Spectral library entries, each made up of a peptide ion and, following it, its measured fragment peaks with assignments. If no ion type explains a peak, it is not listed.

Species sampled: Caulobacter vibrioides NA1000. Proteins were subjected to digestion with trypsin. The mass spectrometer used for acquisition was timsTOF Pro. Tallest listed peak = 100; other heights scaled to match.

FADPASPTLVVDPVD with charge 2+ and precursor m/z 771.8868
233.110/13% "y2"|312.160/20% "y3-H2O"|330.164/80% "y3"|334.135/24% "b3"|445.189/61% "y4"
502.226/20% "b5"|589.262/100% "b6"|625.350/34% "internal PTLVVD"|900.451/51% "b9"|954.515/32% "y9"
999.519/71% "b10"|1041.546/16% "y10"|1098.580/27% "b11"
Match confidence: confident, 99%

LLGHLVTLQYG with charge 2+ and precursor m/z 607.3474
239.100/26% "y2"|349.148/12% "y3-H2O"|393.260/12% "a4"|421.252/22% "b4"|424.272/25% "b8 2+"
488.302/10% "b9 2+"|506.343/19% "a5"|534.339/51% "b5"|605.408/7% "a6"|633.407/75% "b6"
716.443/65% "b7-H2O"|734.458/92% "b7"|829.531/31% "b8-H2O"|847.540/98% "b8"|957.586/18% "b9-H2O"
975.597/100% "b9"|987.526/12% "y9"
Match confidence: confident, 99%